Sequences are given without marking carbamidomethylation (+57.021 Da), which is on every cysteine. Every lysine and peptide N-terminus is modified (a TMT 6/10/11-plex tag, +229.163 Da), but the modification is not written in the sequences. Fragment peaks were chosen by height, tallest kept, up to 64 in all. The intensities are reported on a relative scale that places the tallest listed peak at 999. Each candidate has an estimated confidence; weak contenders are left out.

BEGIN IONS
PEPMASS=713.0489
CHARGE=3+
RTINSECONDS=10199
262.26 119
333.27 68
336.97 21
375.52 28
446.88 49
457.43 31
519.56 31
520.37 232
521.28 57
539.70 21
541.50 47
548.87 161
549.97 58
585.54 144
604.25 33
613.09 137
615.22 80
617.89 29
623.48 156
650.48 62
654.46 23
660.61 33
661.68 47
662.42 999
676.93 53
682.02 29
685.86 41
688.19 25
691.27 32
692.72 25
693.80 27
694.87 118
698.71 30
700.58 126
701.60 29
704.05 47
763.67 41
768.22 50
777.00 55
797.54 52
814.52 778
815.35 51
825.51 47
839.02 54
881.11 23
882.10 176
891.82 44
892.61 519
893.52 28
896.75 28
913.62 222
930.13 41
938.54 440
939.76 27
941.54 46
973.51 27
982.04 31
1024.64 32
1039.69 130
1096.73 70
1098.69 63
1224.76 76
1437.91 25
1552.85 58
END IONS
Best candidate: FLCLEFGQVNDPLISR
Confidence in the match: very strong, 99%
Formula: C94[13C]4H154N23[15N]O27S; Mass error: +0.4 ppm; Bonds covered: 14 of 15; Protein: 2-methoxy-6-polyprenyl-1,4-benzoquinol methylase, mitochondrial (Coq5, Q9CXI0); Residues: 242-257; Neutral mass: 2136.125 Da; Order taken from the database: L2-C3
Peaks accounted for:
262.26  y2+
457.43  y8++
520.37  b6++
548.87  b7++
585.54  y5+
613.09  b8++
615.22  y11-NH3++
623.48  y11++
650.48  b3+
662.42  b9++
688.19  y12++
700.58  y6+
701.60  y6+ M+1
763.67  b4+
777.00  b11++
797.54  y7-NH3+
814.52  y7+
815.35  y7+ M+1
825.51  b12++
881.11  y15++
882.10  b13++
892.61  b5+
893.52  b5+ M+1
913.62  y8+
938.54  b14++
982.04  b15++
1024.64  y9-NH3+
1039.69  b6+
1096.73  b7+
1098.69  y10+
1224.76  b8+
1437.91  b10+
1552.85  b11+

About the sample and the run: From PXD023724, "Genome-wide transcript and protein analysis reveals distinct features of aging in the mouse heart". Sample species: Mus musculus. Cross-sectional aging study of hearts from genetically diverse Diversity Outbred mice at 6, 12 and 18 months of age, combining transcriptome and TMT proteome data to find age-related changes and genetic loci modulating them. Ten mice of mixed age and sex were labelled per TMT 10-plex batch, and each batch was fractionated. Conditions of this sample: strain: Diversity Outbred; material: heart; mixed in run: 10 mice of ages 6, 12 and 18 months, both sexes. Proteins were proteolysed with trypsin. Measured on Orbitrap Fusion (CID). Fragment tolerance: 0.5 m/z.